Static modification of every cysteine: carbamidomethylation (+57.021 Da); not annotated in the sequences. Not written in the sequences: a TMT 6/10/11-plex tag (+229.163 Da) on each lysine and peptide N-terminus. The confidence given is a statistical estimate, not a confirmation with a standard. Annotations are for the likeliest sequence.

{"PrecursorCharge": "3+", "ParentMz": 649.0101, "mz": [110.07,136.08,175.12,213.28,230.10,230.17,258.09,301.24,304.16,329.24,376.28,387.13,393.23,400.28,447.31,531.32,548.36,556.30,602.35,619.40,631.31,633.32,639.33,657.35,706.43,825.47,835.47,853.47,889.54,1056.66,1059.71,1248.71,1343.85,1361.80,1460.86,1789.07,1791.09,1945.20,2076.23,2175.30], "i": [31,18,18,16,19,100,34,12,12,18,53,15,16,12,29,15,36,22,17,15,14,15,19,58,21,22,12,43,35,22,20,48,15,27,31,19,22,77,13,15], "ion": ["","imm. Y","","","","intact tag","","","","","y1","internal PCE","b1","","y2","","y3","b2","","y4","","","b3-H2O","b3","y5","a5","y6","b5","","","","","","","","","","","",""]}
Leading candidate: YYTPVPCESATAK [firm, 99%]
Modifications: only the fixed ones | Formula: C82[13C]8H139N17[15N]2O26S | Share of listed intensity explained: 45% | Bonds covered: 10 of 12 | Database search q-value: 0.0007 | From protein: Signal transducer and activator of transcription 5B (STAT5B, P51692) | Observed mass: 1944.008 Da

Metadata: The sample is from Homo sapiens. The sample: material: esophageal biopsy; multiplexed: Barrett's esophagus, paired adjacent normal and non-Barrett's control biopsies. The protein sample was treated with trypsin for digestion. MS/MS acquired on Q Exactive HF-X. Fragment m/z values are singly charged equivalents where a charge could be assigned, and as recorded otherwise.